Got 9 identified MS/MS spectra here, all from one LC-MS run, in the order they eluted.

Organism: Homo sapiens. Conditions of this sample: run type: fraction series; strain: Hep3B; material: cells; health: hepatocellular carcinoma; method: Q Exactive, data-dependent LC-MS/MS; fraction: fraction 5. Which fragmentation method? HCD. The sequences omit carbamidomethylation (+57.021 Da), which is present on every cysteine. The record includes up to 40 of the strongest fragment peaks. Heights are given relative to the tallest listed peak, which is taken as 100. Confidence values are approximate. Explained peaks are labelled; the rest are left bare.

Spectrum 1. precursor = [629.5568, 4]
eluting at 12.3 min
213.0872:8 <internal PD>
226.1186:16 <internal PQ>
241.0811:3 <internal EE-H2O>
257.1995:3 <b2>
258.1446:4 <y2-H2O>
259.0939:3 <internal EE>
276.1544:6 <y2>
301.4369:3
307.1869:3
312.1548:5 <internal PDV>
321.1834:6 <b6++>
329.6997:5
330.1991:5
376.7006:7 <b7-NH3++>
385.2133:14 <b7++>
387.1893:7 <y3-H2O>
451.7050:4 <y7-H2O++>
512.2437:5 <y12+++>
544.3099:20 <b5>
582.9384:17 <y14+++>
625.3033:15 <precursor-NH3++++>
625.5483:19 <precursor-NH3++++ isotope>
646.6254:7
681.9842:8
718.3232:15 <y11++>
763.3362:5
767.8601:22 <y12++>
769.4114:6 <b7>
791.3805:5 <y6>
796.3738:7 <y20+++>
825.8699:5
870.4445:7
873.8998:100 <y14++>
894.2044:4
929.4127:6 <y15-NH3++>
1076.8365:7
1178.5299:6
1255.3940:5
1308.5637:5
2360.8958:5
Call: KKTDAPQPDVKEEEEEKEEEK (confidence 0.90)
Elemental formula: C105H171N27O44 | Calculated monoisotopic mass: 2514.1973 Da | Mass error: +0.3 ppm | Protein: Calnexin (CANX, P27824)

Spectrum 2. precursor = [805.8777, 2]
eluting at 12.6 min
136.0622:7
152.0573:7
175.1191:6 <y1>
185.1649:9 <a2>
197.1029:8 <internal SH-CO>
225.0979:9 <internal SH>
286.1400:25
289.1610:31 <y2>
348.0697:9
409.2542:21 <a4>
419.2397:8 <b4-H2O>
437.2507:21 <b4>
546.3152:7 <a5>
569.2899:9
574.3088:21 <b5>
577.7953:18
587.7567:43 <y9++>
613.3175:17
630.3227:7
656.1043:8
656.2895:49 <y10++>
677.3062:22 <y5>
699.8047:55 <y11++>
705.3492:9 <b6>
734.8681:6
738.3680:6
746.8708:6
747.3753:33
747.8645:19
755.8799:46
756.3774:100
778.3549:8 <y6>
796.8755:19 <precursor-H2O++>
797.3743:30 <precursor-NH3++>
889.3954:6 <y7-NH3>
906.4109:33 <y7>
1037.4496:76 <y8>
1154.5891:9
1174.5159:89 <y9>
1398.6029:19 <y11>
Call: VISHHMQTCVENR (confidence 0.99)
Elemental formula: C65H107N23O21S2 | Calculated monoisotopic mass: 1609.7453 Da | Mass error: -2.8 ppm | Protein: tRNA (32-2'-O)-methyltransferase regulator THADA (THADA, Q6YHU6)

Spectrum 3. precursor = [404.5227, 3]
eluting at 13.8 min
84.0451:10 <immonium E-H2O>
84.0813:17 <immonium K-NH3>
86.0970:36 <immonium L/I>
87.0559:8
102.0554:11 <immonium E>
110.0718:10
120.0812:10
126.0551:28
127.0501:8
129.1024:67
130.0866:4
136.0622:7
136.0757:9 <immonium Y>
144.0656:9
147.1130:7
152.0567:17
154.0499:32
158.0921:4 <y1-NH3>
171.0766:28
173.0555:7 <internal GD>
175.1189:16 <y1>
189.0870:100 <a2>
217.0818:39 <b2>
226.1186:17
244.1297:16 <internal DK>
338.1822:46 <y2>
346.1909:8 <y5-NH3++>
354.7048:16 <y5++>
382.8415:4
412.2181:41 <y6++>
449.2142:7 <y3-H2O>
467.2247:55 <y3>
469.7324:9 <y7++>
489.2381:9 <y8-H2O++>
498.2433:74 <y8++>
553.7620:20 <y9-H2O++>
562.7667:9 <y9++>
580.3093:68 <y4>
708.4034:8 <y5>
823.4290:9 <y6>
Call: SEGDDKIEYR (confidence 0.99)
Elemental formula: C50H78N14O21 | Calculated monoisotopic mass: 1210.5466 Da | Mass error: -0.3 ppm | Protein: rRNA 2'-O-methyltransferase fibrillarin (FBL, P22087)

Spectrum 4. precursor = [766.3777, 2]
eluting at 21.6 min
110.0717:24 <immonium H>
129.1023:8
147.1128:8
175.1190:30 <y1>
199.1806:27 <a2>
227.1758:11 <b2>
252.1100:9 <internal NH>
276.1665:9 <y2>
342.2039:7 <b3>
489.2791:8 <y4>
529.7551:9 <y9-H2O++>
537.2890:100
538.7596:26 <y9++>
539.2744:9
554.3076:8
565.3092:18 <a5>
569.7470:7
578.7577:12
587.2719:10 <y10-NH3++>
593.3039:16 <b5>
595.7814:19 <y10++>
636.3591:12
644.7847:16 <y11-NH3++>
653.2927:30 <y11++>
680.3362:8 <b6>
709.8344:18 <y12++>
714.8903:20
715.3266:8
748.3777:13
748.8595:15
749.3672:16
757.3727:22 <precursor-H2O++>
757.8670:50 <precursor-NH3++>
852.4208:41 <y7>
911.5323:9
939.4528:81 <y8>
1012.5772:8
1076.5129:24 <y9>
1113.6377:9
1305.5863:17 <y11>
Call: LLDNHSSEFNVTR (confidence 0.99)
Elemental formula: C65H102N20O23 | Calculated monoisotopic mass: 1530.7427 Da | Mass error: -1.2 ppm | Protein: Lon protease homolog, mitochondrial (LONP1, P36776)

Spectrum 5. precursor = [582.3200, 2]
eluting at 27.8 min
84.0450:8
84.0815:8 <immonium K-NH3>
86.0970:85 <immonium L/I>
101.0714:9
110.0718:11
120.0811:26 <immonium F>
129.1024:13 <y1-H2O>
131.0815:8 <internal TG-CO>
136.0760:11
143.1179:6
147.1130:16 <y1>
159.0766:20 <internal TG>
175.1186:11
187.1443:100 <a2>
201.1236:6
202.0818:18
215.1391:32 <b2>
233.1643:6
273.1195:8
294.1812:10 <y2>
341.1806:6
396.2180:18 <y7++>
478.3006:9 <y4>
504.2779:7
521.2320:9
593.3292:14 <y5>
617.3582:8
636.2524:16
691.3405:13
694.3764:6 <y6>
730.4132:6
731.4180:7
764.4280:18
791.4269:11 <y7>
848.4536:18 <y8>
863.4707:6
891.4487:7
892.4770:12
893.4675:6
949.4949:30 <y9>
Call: TLTGPTN(deam)AIFK (confidence 0.99)
Elemental formula: C53H86N12O17 | Calculated monoisotopic mass: 1162.6234 Da | Mass error: +1.8 ppm | Protein: Poly(rC)-binding protein 1 (PCBP1, Q15365)

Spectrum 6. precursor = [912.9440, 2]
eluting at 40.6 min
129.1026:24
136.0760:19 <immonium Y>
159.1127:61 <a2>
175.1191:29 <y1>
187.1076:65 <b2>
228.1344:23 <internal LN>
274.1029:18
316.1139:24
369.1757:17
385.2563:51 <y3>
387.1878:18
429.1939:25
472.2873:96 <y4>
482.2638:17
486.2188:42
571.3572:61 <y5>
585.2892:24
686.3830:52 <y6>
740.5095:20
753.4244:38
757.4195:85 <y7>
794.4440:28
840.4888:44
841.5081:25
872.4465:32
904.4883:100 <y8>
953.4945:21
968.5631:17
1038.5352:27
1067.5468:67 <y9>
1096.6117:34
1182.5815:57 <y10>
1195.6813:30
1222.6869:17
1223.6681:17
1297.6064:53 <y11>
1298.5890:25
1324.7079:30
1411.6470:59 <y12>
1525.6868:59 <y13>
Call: SVLNNDDYFADVSPLR (confidence 0.99)
Elemental formula: C80H121N21O28 | Calculated monoisotopic mass: 1823.8690 Da | Mass error: +2.4 ppm | Protein: Lysine-rich nucleolar protein 1 (KNOP1, Q1ED39)

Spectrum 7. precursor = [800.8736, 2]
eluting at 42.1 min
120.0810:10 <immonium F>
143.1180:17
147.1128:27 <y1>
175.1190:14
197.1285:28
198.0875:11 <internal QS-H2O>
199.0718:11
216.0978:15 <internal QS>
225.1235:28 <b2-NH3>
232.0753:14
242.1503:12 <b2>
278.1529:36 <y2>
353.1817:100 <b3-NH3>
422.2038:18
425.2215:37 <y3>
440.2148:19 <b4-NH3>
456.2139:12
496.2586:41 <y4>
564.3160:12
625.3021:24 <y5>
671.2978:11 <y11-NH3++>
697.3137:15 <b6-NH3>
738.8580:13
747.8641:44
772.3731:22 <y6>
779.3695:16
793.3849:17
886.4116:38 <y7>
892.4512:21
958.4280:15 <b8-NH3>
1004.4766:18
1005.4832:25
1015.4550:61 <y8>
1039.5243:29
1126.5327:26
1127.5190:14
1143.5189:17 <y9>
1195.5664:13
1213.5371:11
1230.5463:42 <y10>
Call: QLQSQENFEAFMK at M+1 (confidence 0.85) or other (confidence 0.15)
Elemental formula: C70H106N18O23S | Calculated monoisotopic mass: 1598.7399 Da | Protein: Fatty acid-binding protein, liver (FABP1, P07148)

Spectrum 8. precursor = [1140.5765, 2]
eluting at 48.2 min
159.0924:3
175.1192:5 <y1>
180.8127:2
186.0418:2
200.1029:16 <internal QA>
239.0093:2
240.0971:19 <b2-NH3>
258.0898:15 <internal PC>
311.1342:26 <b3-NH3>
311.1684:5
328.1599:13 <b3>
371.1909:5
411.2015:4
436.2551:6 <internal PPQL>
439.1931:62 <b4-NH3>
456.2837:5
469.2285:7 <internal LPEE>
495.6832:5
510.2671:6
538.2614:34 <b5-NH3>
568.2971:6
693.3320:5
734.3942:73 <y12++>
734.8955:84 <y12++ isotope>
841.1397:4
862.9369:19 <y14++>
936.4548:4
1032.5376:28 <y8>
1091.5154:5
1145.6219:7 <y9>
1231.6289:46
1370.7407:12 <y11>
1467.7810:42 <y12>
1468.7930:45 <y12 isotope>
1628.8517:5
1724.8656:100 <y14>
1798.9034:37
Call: QQAQVPCPPQLPEEELFLR at M+1 (confidence 0.85) or other (confidence 0.15)
Elemental formula: C101H159N27O31S | Calculated monoisotopic mass: 2278.1416 Da | Protein: Separin (ESPL1, Q14674)

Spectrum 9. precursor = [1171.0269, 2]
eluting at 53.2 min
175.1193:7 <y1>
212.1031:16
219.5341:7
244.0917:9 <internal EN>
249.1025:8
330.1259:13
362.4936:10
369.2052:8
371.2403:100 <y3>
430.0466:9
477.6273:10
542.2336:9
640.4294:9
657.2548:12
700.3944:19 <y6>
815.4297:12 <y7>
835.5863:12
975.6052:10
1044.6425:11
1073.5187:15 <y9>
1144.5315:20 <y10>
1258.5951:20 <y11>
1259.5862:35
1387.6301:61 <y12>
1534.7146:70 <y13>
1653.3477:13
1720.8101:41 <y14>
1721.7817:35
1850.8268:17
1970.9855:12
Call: (carb)-ASAFNSWFENAEEDLTDPVR (confidence 0.99)
Elemental formula: C102H145N27O37 | Calculated monoisotopic mass: 2340.0295 Da | Mass error: +4.2 ppm | Protein: Spectrin alpha chain, non-erythrocytic 1 (SPTAN1, Q13813)